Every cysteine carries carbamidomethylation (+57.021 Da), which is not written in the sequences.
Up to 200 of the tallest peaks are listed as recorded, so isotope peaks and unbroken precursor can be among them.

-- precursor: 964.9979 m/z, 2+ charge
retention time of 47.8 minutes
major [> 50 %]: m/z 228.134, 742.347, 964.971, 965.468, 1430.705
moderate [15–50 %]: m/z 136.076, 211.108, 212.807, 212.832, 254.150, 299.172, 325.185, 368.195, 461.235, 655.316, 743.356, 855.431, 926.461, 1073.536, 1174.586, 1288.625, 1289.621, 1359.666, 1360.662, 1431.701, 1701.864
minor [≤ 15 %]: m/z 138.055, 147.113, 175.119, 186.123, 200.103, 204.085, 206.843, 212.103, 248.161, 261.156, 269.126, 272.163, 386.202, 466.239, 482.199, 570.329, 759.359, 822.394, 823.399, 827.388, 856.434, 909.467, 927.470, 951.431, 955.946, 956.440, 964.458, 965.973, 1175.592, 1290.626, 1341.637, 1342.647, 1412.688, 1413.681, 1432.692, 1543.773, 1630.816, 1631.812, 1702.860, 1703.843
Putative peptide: VQASLAANTFAISGHAENK (confidence 0.99)
Precursor mass error: +3.1 ppm | Explained intensity: 61% | Source protein: Transcription factor BTF3 (DPMN_192604, A0A9D3Y508) | Species: Dreissena polymorpha | Residues the ladder does not order: V1-Q2, G14-H15, A16-E17
Peak assignments: 147.113 y1, 200.103 int QA, 211.108 b2-17, 228.134 b2, 261.156 y2, 299.172 b3, 368.195 b4-18, 386.202 b4, 461.235 y4, 570.329 b6, 655.316 y6, 742.347 y7, 743.356 y7 M+1, 855.431 y8, 856.434 y8 M+1, 926.461 y9, 927.470 y9 M+1, 1073.536 y10, 1174.586 y11, 1175.592 y11 M+1, 1288.625 y12, 1289.621 y12 M+1, 1290.626 y12 M+2, 1359.666 y13, 1360.662 y13 M+1, 1412.688 y14-18, 1413.681 y14-18 M+1, 1430.705 y14, 1431.701 y14 M+1, 1432.692 y14 M+2, 1543.773 y15, 1630.816 y16, 1631.812 y16 M+1, 1701.864 y17, 1702.860 y17 M+1

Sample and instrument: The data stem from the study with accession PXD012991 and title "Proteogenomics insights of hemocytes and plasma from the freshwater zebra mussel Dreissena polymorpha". Biological source: Dreissena polymorpha. Digestion of the proteins employed trypsin. Acquisition instrument: Q Exactive.